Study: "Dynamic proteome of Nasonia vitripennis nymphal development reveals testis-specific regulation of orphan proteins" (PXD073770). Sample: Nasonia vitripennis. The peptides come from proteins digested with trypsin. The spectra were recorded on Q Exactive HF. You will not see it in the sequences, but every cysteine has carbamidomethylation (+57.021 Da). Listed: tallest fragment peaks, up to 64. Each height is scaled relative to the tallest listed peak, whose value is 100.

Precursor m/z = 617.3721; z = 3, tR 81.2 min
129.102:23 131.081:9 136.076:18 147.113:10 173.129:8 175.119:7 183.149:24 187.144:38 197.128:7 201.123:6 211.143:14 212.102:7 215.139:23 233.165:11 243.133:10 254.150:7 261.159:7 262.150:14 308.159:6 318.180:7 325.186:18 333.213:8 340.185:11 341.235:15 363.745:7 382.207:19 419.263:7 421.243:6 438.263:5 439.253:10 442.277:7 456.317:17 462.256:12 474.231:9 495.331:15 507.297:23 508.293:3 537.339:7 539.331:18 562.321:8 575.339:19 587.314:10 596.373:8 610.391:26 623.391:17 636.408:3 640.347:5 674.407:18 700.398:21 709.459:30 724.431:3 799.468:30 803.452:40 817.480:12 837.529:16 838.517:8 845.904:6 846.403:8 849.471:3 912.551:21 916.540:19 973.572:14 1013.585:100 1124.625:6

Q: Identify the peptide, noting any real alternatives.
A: TLKLPGVQPLEVLESVK
Confidence: near certain
Runners-up: -

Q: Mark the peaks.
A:
m/z 129.10: y1-H2O
m/z 147.11: y1
m/z 183.15: int LP-CO
m/z 187.14: a2
m/z 197.13: b2-H2O
m/z 211.14: int LP
m/z 215.14: b2
m/z 243.13: int LE
m/z 254.15: int PGV
m/z 325.19: int VQP
m/z 333.21: y3
m/z 340.19: int PLE
m/z 382.21: int PGVQ
m/z 419.26: b8 2+
m/z 439.25: int PLEV
m/z 456.32: b4
m/z 462.26: y4
m/z 507.30: y9 2+
m/z 562.32: y10-H2O 2+
m/z 575.34: y5
m/z 610.39: b6
m/z 674.41: y6
m/z 709.46: b7
m/z 803.45: y7
m/z 916.54: y8
m/z 1013.59: y9
m/z 1124.63: y10-NH3

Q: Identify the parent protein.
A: E1 ubiquitin-activating enzyme (A0A7M7T829), residues 672 to 688.